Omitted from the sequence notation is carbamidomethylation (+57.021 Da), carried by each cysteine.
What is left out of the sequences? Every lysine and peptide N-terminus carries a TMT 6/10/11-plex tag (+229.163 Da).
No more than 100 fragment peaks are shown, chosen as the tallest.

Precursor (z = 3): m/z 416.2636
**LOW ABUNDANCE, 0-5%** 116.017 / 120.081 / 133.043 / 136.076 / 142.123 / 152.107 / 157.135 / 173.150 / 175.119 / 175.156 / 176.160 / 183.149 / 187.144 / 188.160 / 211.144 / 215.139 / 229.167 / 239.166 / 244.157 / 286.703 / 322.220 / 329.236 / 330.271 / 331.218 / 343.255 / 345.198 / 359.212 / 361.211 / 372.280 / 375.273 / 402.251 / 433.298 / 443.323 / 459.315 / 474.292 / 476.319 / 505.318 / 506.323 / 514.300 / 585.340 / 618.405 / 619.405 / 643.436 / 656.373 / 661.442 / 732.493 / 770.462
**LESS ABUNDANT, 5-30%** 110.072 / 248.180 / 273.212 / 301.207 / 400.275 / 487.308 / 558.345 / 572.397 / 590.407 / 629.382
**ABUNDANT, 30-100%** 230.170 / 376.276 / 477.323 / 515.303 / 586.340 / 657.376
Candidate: AVDAALTK
Match probability: 99%
Molecular formula: C50[13C]8H101N11[15N]2O16
Theoretical neutral mass: 1245.7698 Da
Cleavages seen: 7 of 7
Stretches of unproven order: none
Annotation: y(1) +K at 376.276, y(2) +T at 477.323, y(2)++ at 239.166, y(3) +L at 590.407, y(4) +A at 661.442, b(1) +A at 301.207, b(2) +V at 400.275, b(3) +D at 515.303, b(4) +A at 586.340, b(5) +A at 657.376, b(6) +L at 770.462, y(2)-H2O at 459.315, y(3)-H2O at 572.397, y(3)-H2O++ at 286.703, y(4)-H2O at 643.436, y(4)-H2O++ at 322.220, a(1) at 273.212, a(2) at 372.280, a(3) at 487.308, a(4) at 558.345, a(5) at 629.382, int. LT-CO at 187.144, int. LT at 215.139, intact tag at 230.170

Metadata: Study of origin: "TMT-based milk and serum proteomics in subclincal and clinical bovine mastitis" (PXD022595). The sample comes from Bos taurus. The sample: material: serum. Protease used: trypsin. What were the spectra measured on? Q Exactive.